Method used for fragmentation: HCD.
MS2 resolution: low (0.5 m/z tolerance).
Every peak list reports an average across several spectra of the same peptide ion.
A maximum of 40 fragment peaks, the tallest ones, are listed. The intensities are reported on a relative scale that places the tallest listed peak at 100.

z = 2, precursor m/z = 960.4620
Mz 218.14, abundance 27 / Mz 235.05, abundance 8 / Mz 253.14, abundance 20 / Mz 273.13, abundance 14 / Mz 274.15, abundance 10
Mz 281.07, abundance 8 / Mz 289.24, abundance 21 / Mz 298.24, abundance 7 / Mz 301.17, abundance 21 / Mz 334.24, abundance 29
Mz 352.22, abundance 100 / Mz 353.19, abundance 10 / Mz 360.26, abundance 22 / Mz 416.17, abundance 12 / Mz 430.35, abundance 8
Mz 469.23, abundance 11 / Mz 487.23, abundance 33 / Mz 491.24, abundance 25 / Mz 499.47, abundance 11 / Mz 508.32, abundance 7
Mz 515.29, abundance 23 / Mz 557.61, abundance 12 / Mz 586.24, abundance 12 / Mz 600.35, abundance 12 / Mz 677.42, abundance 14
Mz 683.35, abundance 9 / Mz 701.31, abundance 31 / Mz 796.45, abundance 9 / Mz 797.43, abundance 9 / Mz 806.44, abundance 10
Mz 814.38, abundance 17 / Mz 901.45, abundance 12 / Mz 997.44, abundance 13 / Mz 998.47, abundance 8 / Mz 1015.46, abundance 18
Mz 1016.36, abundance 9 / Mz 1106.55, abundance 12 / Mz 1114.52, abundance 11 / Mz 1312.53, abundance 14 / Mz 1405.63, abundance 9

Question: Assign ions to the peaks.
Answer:
mz,ion
218.14,y2
289.24,y3
360.26,y4
491.24,y5
677.42,y7
806.44,y8
1106.55,y11
1405.63,y14
352.22,b3
515.29,b4
586.24,b5
701.31,b6
814.38,b7
901.45,b8
1015.46,b9
508.32,b9 2+
1114.52,b10
334.24,b3-H2O
683.35,b6-H2O
796.45,b7-H2O
997.44,b9-H2O
1312.53,b12-H2O
487.23,a4
353.19,b3 M+1
1016.36,b9 M+1

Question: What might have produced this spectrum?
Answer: VDHYADLSNVESVMAAAK
Reliability: confident

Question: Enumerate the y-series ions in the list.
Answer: y2, y3, y4, y5, y7, y8, y11 and y14.

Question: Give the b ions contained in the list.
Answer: b3, b4, b5, b6, b7, b8, b9 and b10.

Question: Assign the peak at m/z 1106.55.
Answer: The signal at m/z 1106.55 corresponds to y11, namely the last 11 residues (SNVESVMAAAK), charge 1+.

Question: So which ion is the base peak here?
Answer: The ion at m/z 352.22 is b3, corresponding to the first 3 residues (VDH), charge 1+.